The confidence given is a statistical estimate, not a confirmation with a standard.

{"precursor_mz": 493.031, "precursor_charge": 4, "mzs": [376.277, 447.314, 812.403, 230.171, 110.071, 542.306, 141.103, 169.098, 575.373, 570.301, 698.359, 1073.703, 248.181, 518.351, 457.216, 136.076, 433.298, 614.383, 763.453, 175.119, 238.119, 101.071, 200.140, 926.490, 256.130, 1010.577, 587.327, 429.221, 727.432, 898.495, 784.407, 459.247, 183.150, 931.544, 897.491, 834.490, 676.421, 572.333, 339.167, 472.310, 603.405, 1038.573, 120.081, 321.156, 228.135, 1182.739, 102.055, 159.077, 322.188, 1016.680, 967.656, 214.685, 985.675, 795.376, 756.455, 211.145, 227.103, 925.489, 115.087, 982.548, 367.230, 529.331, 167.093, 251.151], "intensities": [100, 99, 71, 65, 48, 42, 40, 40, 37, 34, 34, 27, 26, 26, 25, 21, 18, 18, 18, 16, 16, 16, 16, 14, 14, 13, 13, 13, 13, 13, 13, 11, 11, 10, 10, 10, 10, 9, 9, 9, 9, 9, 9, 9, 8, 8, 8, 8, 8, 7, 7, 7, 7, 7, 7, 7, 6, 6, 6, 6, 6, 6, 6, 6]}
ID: DGRGALQNIIPASTGAAK(+229.16), 0.99
Formula: C81[13C]4H146N25[15N]O27 | Monoisotopic mass: 1968.0955 Da | Bond coverage: 13 of 17 | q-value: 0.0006 | Taxon: Homo sapiens | Precursor neutral mass: 1968.095 Da | Residues the ladder does not order: D1-A5
Fragment assignments: 376.277 (y1), 447.314 (y2), 812.403 (b8), 230.171 (cleaved tag), 542.306 (a6), 141.103 (int(PA-CO)), 169.098 (int(PA)), 575.373 (y4), 570.301 (b6), 698.359 (b7), 518.351 (y3), 457.216 (b5), 763.453 (y6), 238.119 (int(PAS-H2O)), 101.071 (imm Q), 200.140 (int(NI-CO)), 256.130 (int(PAS)), 1010.577 (a10), 429.221 (a5), 784.407 (a8), 183.150 (int(IP-CO)), 931.544 (y8), 897.491 (a9), 834.490 (y7), 676.421 (y5), 1038.573 (b10), 228.135 (int(NI)), 159.077 (int(AS)), 795.376 (b8-NH3), 211.145 (int(IP)), 925.489 (b9)

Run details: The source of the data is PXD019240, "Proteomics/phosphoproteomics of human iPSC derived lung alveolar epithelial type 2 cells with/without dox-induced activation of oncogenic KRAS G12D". The sample comes from Homo sapiens. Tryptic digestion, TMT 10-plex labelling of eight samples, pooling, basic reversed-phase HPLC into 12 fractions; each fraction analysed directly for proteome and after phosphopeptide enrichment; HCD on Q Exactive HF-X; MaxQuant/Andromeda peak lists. Recorded for this sample: strain: iPSC line with NKX2-1 GFP and SFTPC tdTomato reporters; material: iPSC-derived alveolar epithelial type 2 cells; genotype: doxycycline-inducible KRAS G12D in AAVS1; extract: whole proteome; tmt mix: doxycycline vs vehicle. Peptides were generated by digestion with trypsin. Acquisition instrument: Q Exactive HF-X. These are deconvoluted peaks, so an ion of higher charge, the precursor included, can appear at its 1+ m/z.